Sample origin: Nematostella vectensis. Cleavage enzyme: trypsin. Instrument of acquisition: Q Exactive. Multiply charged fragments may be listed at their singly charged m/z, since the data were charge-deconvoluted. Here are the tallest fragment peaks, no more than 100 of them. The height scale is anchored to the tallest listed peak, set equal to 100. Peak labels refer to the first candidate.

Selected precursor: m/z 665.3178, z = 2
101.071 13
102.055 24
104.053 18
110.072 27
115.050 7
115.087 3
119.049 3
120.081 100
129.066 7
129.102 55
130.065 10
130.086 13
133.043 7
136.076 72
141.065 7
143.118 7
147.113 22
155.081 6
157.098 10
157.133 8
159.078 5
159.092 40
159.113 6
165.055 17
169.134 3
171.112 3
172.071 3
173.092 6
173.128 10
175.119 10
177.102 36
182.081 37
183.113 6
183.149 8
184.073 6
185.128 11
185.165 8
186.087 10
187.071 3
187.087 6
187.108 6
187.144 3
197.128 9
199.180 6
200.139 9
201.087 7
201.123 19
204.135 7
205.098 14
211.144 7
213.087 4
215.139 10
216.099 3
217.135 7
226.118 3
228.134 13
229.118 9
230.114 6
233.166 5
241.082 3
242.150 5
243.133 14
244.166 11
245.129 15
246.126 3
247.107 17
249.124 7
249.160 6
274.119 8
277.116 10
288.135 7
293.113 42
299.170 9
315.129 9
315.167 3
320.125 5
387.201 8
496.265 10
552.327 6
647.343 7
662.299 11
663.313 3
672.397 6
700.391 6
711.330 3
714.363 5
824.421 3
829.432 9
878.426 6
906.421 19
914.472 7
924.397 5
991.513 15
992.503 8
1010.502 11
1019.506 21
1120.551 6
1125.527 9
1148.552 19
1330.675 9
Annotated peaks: 182.081 y1 +Y | 824.421 y6 | 1010.502 y7 +W | 1125.527 y8 +D | 205.098 b2 +GF | 320.125 b3 +D | 662.299 b5 +WR | 906.421 b7 +PF | 1019.506 b8 +I | 1148.552 b9 +E | 293.113 y2-H2O | 992.503 y7-H2O | 187.087 b2-H2O | 177.102 a2 | 878.426 a7 | 991.513 a8 | 1120.551 a9 | 102.055 imm E | 120.081 imm F | 136.076 imm Y | 159.092 imm W
Rank 1: GFDWRPFIEY (0.99)
PTMs: none; Explained intensity: 42%; Protein: Nicotinamide N-methyltransferase (NEMVEDRAFT_v1g209258, A7SAG4); Position in protein: 102-111; Observed mass: 1328.621 Da; Termini: one end was not made by the enzyme